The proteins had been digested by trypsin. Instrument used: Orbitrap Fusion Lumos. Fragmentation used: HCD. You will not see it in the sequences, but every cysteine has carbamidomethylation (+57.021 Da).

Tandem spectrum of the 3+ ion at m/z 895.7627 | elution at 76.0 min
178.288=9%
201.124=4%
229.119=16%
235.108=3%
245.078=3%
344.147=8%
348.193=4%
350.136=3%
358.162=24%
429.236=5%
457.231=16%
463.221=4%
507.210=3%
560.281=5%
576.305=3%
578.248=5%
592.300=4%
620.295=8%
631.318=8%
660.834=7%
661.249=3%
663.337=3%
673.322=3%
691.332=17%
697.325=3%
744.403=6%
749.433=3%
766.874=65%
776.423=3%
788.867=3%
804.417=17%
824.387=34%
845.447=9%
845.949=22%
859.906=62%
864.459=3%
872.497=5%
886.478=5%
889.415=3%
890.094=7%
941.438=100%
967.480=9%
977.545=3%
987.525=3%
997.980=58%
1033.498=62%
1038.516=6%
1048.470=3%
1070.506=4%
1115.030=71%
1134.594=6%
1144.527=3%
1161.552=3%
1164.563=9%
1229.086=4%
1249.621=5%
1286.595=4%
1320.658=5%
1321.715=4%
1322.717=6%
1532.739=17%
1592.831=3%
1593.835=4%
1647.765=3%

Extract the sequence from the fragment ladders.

The precursor, m/z 895.7627 with charge state 3+, has neutral mass 2684.266 Da.

The y ladder begins at 19.018 (water plus a proton) and is read from the C-terminus:
y 560.281: +541.263 = a gap, not read here
y 631.318: +71.037 = A
y 744.403: +113.085 = L/I
y 872.497: +128.094 = K
y 987.525: +115.028 = D
y 1134.594: +147.069 = F
y 1249.621: +115.027 = D
y 1320.658: +71.037 = A
y 1532.739: +212.081 = a mass that would fit D + P
y 1647.765: +115.026 = D
Remainder from the last y ion to MH+: 1037.51 = a gap, not read here

b ions, from the N-terminus, starting at a proton (1.007):
b2 229.119: +228.112 = a mass that would fit D + L/I, or E + V, or M + P
b3 358.162: +129.043 = E
b4 457.231: +99.069 = V
b5 620.295: +163.064 = Y
b6 691.332: +71.037 = A
b7 804.417: +113.085 = L/I
b8 967.480: +163.063 = Y
b9 1038.516: +71.036 = A

The steps fix <gap 228.112>EVYALYAD<gap 212.081>ADFDKLA<gap 541.263>, where a mass stands for residues that they leave open. L stands for leucine or isoleucine, which have the same mass.

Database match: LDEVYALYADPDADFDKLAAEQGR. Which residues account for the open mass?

Gap 228.112 -> LD (228.111)
Gap 212.081 -> PD (212.080)
Gap 541.263 -> AEQGR (541.261)
Whole peptide: calculated 2684.261 Da, measured 2684.266.

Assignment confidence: 0.99
Peak labels:
a2 201.124
b2 229.119
internal-YA 235.108
internal-DE 245.078
internal-DEV 344.147
internal-YAL 348.193
internal-YAD 350.136
b3 358.162
a4 429.236
b4 457.231
internal-EVYA 463.221
internal-DEVY 507.210
y5 560.281
a5 592.300
b5 620.295
y6 631.318
y12++ 660.834
internal-PDADFD 661.249
a6 663.337
b6-H2O 673.322
b6 691.332
y7 744.403
y14++ 766.874
a7 776.423
b7 804.417
y15++ 824.387
y16++ 859.906
y8 872.497
precursor-NH3+++ 890.094
y17++ 941.438
b8 967.480
y9 987.525
y18++ 997.980
y19++ 1033.498
b9 1038.516
y20++ 1115.030
y10 1134.594
y21++ 1164.563
y22++ 1229.086
y11 1249.621
y23++ 1286.595
y12 1320.658
y14 1532.739
y15 1647.765